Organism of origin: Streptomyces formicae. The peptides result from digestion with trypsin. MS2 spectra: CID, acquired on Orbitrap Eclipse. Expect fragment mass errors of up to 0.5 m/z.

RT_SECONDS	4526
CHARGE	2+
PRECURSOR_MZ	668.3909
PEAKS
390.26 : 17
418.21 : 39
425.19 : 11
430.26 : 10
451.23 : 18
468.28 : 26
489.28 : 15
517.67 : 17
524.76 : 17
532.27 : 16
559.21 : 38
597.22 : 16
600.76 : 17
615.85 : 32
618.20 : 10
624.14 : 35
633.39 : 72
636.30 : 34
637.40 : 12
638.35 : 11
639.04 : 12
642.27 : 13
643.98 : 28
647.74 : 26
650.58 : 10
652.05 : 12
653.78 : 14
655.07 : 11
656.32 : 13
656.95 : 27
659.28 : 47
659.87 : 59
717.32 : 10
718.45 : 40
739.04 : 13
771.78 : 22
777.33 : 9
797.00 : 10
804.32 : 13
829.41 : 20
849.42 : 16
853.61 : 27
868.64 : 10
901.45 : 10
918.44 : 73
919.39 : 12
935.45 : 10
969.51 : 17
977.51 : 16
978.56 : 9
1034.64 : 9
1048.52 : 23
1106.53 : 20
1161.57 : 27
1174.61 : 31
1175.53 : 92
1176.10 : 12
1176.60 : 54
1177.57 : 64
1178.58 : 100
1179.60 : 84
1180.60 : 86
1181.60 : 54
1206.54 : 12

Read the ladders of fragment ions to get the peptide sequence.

For the precursor at m/z 668.3909 in charge state 2+, the neutral mass is 1334.767 Da.

y ions read from the C-terminal end; the starting point is water plus a proton (19.018):
y? 618.20: +599.18 = an open gap
y? 717.32: +99.12 = V
y? 804.32: +87.00 = S
y? 918.44: +114.12 = N
Between the last y ion and the whole peptide (MH+): 417.33 = L/I with the terminal +304.21

We read the b series from the N-terminus, starting from a proton (1.007):
b1 418.21: +417.20 = L/I with the terminal +304.21
b2 532.27: +114.06 = N
b? 718.45: +186.18 = a gap that may be W, or A + D, or E + G, or S + V (this step gives no order)
b? 849.42: +130.97 = M
b? 977.51: +128.09 = Q
b? 1048.52: +71.01 = A
b? 1161.57: +113.05 = L/I
Remaining mass between the last b ion and MH+ - H2O: 156.19 = R

This spectrum was matched to [TMTpro]-INSVMQAIR, which has a computed mass of 1334.766 Da. The masses do not tell L from I, so that choice is not read from the ladders.

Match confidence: very high
Annotated peaks: 918.44 (y8), 659.28 (parent-H2O^2), 718.45 (b4), 418.21 (b1), 1161.57 (b8), 1048.52 (b7), 390.26 (a1), 977.51 (b6), 849.42 (b5), 532.27 (b2), 804.32 (y7), 919.39 (y8 iso1), 717.32 (y6), 618.20 (y5), 901.45 (y8-NH3), 978.56 (b6 iso1)